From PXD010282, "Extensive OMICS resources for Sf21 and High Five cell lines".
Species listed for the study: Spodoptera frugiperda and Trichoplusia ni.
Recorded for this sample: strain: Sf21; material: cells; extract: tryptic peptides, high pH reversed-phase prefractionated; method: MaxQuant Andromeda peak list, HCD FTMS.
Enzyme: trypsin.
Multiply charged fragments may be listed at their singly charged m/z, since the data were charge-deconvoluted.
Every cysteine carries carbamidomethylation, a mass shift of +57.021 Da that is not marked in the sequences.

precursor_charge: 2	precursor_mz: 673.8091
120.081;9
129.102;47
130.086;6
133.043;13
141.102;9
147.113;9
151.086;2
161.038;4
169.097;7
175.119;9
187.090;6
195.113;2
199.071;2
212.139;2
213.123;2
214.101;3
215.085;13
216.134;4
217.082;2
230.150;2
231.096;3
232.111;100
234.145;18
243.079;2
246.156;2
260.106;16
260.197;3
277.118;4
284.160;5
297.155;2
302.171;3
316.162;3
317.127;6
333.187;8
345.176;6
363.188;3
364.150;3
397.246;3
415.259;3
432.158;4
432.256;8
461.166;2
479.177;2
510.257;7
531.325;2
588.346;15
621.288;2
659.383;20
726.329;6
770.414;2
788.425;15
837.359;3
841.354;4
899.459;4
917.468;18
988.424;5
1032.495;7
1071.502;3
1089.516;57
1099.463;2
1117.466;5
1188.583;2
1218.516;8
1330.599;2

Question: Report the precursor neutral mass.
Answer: The m/z less the proton mass (1.00728), all multiplied by 2, is 1345.604 Da.

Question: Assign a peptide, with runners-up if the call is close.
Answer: KTEFDSEFESK
Assignment confidence: firm, 99%

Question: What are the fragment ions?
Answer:
mz,ion
120.081,imm. F
129.102,y1-H2O
130.086,y1-NH3
147.113,y1
212.139,b2-H2O
213.123,b2-NH3
216.134,y2-H2O
230.150,b2
234.145,y2
345.176,y3-H2O
363.188,y3
510.257,y4
621.288,b5
726.329,y6
837.359,b7
841.354,y7
988.424,y8
1099.463,y9-H2O
1117.466,y9
1218.516,y10